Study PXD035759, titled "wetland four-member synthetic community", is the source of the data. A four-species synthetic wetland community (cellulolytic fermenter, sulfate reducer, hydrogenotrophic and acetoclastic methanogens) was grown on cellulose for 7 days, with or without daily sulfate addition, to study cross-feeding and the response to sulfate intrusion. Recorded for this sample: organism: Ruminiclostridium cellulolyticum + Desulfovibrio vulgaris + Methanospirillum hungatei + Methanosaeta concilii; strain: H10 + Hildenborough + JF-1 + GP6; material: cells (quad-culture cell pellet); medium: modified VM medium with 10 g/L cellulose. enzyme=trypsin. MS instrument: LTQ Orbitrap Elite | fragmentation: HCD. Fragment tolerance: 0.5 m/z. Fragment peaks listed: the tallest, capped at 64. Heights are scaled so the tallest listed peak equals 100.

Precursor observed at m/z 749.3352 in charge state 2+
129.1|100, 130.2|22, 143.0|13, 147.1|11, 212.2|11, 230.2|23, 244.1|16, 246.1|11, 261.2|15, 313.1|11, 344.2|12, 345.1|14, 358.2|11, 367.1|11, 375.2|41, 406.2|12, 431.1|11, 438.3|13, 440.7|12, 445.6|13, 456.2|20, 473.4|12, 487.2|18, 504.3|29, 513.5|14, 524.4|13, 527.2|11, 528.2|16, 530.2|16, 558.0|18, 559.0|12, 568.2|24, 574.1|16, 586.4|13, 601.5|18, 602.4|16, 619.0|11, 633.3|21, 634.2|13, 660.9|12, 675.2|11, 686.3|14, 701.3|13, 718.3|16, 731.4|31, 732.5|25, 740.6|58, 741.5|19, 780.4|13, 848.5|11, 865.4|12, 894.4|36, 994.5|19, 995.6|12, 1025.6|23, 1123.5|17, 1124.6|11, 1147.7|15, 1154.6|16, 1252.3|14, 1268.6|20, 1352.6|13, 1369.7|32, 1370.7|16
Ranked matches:
- KTNEMNFEENNK: 99%
Modified residues: none; Formula: C61H96N18O24S; Precursor error: -0.5 ppm; Species: Ruminiclostridium cellulolyticum; Residues whose order the peaks leave open: none
Interpreted peaks: 147.1 = y1, 261.2 = y2, 375.2 = y3, 504.3 = y4, 633.3 = y5, 780.4 = y6, 894.4 = y7, 1025.6 = y8, 513.5 = y8++, 1154.6 = y9, 1268.6 = y10, 1369.7 = y11, 230.2 = b2, 344.2 = b3, 473.4 = b4, 718.3 = b6, 865.4 = b7, 994.5 = b8, 1123.5 = b9, 129.1 = y1-H2O, 358.2 = y3-NH3, 487.2 = y4-NH3, 1352.6 = y11-NH3, 212.2 = b2-H2O, 456.2 = b4-NH3, 701.3 = b6-NH3, 740.6 = p-H2O++, 995.6 = b8 M+1, 1124.6 = b9 M+1, 1370.7 = y11 M+1